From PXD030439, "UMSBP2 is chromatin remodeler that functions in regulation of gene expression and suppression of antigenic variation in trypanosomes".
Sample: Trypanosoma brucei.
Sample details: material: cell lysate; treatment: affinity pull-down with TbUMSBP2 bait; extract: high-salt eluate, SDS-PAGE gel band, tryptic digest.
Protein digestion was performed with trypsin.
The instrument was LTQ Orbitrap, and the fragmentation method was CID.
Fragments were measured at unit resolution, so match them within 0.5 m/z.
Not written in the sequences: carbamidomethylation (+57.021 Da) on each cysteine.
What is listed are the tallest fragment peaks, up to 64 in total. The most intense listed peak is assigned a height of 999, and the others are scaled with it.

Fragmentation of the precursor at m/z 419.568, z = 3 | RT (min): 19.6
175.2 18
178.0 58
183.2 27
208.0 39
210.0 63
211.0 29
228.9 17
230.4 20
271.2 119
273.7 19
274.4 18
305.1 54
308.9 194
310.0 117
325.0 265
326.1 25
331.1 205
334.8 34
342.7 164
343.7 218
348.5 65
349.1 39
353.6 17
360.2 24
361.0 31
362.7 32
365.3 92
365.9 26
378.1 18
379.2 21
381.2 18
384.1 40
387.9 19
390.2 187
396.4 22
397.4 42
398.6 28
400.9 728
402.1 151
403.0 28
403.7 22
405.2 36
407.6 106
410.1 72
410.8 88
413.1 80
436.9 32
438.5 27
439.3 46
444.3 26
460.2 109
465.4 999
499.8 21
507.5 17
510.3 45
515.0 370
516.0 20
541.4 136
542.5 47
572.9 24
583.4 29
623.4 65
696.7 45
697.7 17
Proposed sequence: EVVEAIRPSEK
Probability correct: 99%
Close rivals: -
Molecular formula: C54H93N15O19
Calculated monoisotopic mass: 1255.6772 Da
Matched intensity: 50%
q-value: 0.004
Protein: La protein (Tb10.70.5360, Q38C07)
Protein positions: 62-72
Order taken from the database: E1-V2, P8-K11
Fragment annotation: y(5)++ at 308.9 | y(9)+++ at 343.7 | y(6)++ at 365.3 | b(7)-H2O++ at 390.2 | y(7)++ at 400.9 | y(4) at 460.2 | y(8)++ at 465.4 | y(9)++ at 515.0